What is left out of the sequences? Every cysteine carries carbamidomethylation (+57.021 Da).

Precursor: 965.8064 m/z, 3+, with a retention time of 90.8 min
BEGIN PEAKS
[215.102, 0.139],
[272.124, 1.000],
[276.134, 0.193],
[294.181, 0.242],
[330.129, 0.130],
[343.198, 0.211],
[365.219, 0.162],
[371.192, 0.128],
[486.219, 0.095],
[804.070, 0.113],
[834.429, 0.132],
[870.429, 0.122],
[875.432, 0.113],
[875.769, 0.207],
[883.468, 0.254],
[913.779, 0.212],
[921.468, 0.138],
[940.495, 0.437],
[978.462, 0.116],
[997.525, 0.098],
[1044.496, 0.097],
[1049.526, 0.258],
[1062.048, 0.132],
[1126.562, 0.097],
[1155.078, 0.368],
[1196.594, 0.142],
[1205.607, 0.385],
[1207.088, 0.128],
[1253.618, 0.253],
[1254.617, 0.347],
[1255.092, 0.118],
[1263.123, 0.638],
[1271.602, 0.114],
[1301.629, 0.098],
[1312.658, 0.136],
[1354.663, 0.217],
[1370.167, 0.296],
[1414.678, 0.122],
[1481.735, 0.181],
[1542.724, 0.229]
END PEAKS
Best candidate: GVDVDTGEELDRKPLDSEPFSMLAFK
Confidence in the match: very strong, 99%
Monoisotopic mass: 2894.4008 Da
Error: -1.2 ppm
Explained intensity: 78%
Bond coverage: 15 of 25
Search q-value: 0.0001
From protein: Elongation factor G (fusA, A0A3G8M7C7)
Measured neutral mass: 2894.397 Da
Stretches of unproven order: G1-V2, L10-D11, R12-K13, P14-L15, S17-E18, P19-L23, F25-K26
Matched peaks: 215.102 -> VD internal | 272.124 -> b3 | 294.181 -> y2 | 330.129 -> DVD internal | 343.198 -> a4 | 365.219 -> y3 | 371.192 -> b4 | 486.219 -> b5 | 870.429 -> b16^2+ | 875.432 -> y23^3+ | 875.769 -> y23^3+ isotope | 883.468 -> y15^2+ | 913.779 -> y24^3+ | 940.495 -> y8 | 978.462 -> b18^2+ | 997.525 -> y17^2+ | 1062.048 -> y18^2+ | 1126.562 -> y19^2+ | 1155.078 -> y20^2+ | 1196.594 -> y21-18^2+ | 1205.607 -> y21^2+ | 1254.617 -> y22-17^2+ | 1263.123 -> y22^2+ | 1271.602 -> y11 | 1301.629 -> b24^2+ | 1312.658 -> y23^2+ | 1370.167 -> y24^2+ | 1414.678 -> b13 | 1481.735 -> y13

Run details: The material is from Methylocystis hydrogenophila. Experimental condition: strain: SC2; material: cells. Peptides were generated by digestion with trypsin. Analysis was carried out on Q Exactive.